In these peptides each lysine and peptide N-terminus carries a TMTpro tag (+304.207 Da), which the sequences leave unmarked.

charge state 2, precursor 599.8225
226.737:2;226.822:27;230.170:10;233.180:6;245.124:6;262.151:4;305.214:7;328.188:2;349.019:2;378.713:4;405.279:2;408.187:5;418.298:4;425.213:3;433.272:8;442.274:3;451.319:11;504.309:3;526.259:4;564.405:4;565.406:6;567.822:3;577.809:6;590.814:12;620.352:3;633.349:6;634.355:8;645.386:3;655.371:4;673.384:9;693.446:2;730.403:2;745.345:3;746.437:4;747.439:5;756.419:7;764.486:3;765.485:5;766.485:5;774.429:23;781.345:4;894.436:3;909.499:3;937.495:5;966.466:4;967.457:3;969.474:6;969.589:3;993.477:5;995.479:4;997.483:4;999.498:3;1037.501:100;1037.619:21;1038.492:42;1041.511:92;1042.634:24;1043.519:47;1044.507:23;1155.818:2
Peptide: LN(-17.03)GTTYSR
ID confidence: 40%
Other candidates: something unlisted (60%)
Observed mass: 1197.630 Da
Fragment assignments: y(2)-NH3 245.124, y(2) 262.151, cleaved tag 305.214, y(3)-NH3 408.187, b(1) 418.298, y(3) 425.213, y(4) 526.259, p-H2O 2+ 590.814, a(4) 645.386, b(4)-H2O 655.371, b(4) 673.384, a(5) 746.437, b(5)-H2O 756.419, b(5) 774.429, y(7) 781.345, a(6) 909.499, b(6) 937.495

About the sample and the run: The digesting enzyme was trypsin. Analysis was carried out on Orbitrap Fusion Lumos.